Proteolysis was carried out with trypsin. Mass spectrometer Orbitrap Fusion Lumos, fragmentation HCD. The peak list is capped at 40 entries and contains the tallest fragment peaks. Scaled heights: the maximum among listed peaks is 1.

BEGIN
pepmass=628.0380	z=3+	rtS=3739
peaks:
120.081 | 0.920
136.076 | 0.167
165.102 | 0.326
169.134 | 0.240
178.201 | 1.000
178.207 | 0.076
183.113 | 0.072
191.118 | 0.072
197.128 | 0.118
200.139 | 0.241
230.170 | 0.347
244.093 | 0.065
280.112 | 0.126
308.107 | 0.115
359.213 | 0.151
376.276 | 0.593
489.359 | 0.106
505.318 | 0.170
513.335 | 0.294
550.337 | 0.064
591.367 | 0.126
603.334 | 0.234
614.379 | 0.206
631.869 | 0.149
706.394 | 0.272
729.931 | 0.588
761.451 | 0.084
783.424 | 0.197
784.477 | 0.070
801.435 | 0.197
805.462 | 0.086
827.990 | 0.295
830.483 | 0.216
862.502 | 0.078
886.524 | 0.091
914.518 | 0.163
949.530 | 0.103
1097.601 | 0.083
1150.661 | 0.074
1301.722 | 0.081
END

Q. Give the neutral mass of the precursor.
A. Neutral mass: 1881.092 Da; formula: (m/z − 1.00728) × 3.

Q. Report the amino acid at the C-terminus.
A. Residue: lysine (K).

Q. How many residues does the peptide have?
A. The peptide is 14 residues long.

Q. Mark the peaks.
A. 376.276 is y1+ | 505.318 is y2+ | 830.483 is y5+ | 550.337 is y7++ | 631.869 is y8++ | 729.931 is y10++ | 827.990 is y12++ | 200.139 is a2+ | 136.076 is Imm-Y | 230.170 is tag ion

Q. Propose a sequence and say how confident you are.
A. {"NLPVPVYLRPLDEK[+229.1629]": 0.99}

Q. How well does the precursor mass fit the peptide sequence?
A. By calculation the m/z is 628.0382, which means an error of -0.3 ppm.

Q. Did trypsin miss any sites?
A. Count: 0.